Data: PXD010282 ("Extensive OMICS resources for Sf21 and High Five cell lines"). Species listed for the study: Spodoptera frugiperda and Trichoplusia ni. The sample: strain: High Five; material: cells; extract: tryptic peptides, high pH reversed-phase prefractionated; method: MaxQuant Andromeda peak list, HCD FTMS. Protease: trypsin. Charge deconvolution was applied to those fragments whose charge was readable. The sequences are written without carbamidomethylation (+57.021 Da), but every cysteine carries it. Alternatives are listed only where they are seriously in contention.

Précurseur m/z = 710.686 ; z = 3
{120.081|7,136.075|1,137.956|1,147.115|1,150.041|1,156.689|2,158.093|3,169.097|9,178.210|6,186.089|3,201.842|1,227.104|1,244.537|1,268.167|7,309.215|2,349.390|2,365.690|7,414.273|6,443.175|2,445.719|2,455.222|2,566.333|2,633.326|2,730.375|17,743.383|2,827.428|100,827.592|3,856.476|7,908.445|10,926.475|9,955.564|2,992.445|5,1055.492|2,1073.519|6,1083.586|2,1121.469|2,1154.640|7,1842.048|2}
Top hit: IPDETPVSSFMVPPETVER
ID confidence: probable, 90%
Mods: none | Molecular formula: C94H148N22O32S | Calculated monoisotopic mass: 2129.0351 Da | Share of listed intensity explained: 63% | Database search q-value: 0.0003 | Organism: Trichoplusia ni | Order not fixed by the main ion series: I1-E4, T5-F10, M11-V12, E15-R19
Interpreted peaks: 633.326 = y5 | 730.375 = y6 | 365.690 = y6++ | 827.428 = y7 | 455.222 = b4 | 1073.519 = b10 | 158.093 = y1-NH3 | 908.445 = b9-H2O | 1055.492 = b10-H2O | 227.104 = int. PE | 120.081 = Imm-F